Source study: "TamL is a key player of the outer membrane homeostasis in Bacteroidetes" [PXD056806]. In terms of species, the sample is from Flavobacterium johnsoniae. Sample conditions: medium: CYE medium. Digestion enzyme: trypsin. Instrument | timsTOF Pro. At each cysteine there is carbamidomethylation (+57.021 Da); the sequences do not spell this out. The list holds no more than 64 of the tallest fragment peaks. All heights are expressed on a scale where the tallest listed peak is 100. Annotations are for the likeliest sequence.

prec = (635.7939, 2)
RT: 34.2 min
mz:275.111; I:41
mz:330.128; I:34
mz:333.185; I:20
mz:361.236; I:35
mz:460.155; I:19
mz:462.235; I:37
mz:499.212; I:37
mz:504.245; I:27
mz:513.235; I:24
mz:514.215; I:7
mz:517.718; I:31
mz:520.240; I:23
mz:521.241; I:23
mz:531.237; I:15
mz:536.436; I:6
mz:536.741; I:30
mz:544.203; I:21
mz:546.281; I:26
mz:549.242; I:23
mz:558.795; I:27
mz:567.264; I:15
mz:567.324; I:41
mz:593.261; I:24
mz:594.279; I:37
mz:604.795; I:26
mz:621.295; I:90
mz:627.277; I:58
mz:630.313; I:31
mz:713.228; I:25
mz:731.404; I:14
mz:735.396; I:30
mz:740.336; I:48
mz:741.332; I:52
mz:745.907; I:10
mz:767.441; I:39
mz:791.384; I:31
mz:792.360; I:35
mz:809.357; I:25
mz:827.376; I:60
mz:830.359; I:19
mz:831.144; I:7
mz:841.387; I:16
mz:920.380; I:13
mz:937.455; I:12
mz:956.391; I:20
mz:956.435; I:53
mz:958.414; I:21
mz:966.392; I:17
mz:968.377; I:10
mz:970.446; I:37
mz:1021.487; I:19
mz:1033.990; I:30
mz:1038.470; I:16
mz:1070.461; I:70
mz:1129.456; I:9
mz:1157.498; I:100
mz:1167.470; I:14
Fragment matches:
y3+ +GTR	333.185
y4+ +E	462.235
y5+ +M	593.261
y6+ +F	740.336
y7+ +S	827.376
y9+ +NE	1070.461
y10+ +S	1157.498
b5+	531.237
b7+ +FM	809.357
b5-H2O+	513.235
b5-NH3+	514.215
b8-H2O+	920.380
precursor-NH3++	627.277
What it could be:
1. LSNESFMEGTR, 99%
Modifications: none
Calculated mass: 1269.5660 Da
Precursor error: +5.7 ppm
Intensity explained: 30%
Cleavages seen: 7 of 10
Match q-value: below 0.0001
Measured neutral mass: 1269.573 Da
Order not fixed by the main ion series: N3-E4, G9-R11